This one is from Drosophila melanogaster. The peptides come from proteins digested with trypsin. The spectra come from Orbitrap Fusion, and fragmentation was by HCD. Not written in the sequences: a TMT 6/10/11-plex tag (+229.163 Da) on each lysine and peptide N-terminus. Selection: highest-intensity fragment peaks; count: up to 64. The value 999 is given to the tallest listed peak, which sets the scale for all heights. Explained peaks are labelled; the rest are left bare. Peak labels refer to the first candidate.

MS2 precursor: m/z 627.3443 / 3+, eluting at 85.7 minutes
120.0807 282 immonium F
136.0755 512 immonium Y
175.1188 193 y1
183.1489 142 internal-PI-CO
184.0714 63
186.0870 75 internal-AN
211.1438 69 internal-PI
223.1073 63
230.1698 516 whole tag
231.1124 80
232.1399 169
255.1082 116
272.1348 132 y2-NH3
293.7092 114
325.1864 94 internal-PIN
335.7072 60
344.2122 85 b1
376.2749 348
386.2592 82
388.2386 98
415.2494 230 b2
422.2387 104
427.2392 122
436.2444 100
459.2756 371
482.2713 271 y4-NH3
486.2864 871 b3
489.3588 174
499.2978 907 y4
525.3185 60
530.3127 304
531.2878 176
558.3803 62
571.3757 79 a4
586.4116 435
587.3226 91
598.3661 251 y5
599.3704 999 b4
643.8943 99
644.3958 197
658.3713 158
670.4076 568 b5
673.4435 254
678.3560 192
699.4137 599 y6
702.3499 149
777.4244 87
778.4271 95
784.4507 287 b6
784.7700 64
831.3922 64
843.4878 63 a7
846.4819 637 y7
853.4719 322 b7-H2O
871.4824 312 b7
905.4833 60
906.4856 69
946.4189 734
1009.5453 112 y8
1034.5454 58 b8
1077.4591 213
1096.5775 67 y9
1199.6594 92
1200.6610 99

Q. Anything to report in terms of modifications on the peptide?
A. Nope.

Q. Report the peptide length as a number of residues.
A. The peptide is 15 residues long.

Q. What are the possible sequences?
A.
* NAAIANSYFTVPINR 99%